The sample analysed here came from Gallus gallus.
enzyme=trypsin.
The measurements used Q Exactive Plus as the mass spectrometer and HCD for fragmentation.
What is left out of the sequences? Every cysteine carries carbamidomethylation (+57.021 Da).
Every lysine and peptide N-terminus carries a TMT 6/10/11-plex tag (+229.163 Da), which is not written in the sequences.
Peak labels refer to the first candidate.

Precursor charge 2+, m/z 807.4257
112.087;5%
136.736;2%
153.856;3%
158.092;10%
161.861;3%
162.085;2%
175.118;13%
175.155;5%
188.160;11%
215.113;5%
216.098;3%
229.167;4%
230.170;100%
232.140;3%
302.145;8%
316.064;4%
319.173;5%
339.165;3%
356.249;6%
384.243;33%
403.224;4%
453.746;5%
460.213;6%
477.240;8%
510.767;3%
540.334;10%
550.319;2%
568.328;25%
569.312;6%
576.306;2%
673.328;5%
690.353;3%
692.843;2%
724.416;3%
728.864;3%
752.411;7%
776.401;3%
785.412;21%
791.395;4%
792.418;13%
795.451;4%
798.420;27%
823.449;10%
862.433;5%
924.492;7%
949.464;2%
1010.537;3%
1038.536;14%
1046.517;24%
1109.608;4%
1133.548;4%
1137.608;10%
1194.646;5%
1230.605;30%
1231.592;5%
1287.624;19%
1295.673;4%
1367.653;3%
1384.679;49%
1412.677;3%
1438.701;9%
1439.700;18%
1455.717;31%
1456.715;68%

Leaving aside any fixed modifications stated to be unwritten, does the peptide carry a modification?
Nope.

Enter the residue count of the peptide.
It has 15 residues.

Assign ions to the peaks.
175.118: y(1)
232.140: y(2)
319.173: y(3)
477.240: y(5)
576.306: y(6)
690.353: y(7)
791.395: y(8)
862.433: y(9)
949.464: y(10)
1046.517: y(11)
1133.548: y(12)
1230.605: y(13)
1287.624: y(14)
384.243: b(2)
568.328: b(4)
752.411: b(6)
823.449: b(7)
924.492: b(8)
1038.536: b(9)
1137.608: b(10)
1295.673: b(12)
158.092: y(1)-NH3
215.113: y(2)-NH3
302.145: y(3)-NH3
460.213: y(5)-NH3
673.328: y(7)-NH3
550.319: b(4)-H2O
356.249: a(2)
540.334: a(4)
724.416: a(6)
795.451: a(7)
1010.537: a(9)
1109.608: a(10)
798.420: prec-H2O²⁺
216.098: int(TN)
339.165: int(GPSP)
112.087: immonium R-NH3
230.170: tag ion

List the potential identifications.
PGPSPSATNVGTSGR
How sure: very strong

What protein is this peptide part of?
Sec61 translocon beta subunit (SEC61B, A0A8V0Y175), residues 33 to 47.

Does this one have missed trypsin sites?
There are none.